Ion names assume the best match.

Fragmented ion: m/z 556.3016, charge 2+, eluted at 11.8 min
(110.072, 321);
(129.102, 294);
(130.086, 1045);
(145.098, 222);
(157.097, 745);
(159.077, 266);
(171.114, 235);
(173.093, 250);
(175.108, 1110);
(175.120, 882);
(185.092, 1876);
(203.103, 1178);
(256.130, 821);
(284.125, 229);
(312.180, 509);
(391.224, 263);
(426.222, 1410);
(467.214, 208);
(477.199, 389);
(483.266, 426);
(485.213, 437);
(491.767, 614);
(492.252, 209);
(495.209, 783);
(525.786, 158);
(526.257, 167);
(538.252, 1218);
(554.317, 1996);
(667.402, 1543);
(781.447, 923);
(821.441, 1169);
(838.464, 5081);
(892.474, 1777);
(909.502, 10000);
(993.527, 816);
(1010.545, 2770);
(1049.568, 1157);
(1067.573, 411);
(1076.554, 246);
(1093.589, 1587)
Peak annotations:
  175.120 y1 +R
  312.180 y2 +H
  426.222 y3 +N
  554.317 y4 +K
  667.402 y5 +L
  781.447 y6 +N
  391.224 y6²⁺
  838.464 y7 +G
  909.502 y8 +A
  1010.545 y9 +T
  203.103 b2 +TT
  821.441 y7-NH3
  892.474 y8-NH3
  993.527 y9-NH3
  185.092 b2-H2O
  256.130 b3-H2O
  175.108 a2
  145.098 int. TA-CO
  173.093 int. TA
  110.072 imm H
Putative peptide: TTAGNLKNHR (prob. 0.99)
Modifications: none; Elemental formula: C45H78N18O15; Calculated mass: 1110.5894 Da; Precursor mass error: -0.7 ppm; Intensity explained: 76%; Bonds covered: 9 of 9; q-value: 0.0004; Source protein: Zinc finger protein 410 (ZNF410, Q86VK4); Position in protein: 291-300; Order not shown by the fragments: none

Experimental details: In terms of species, the sample is from Homo sapiens. Proteolytic digestion was not part of the sample preparation. Acquisition was done on orbitrap.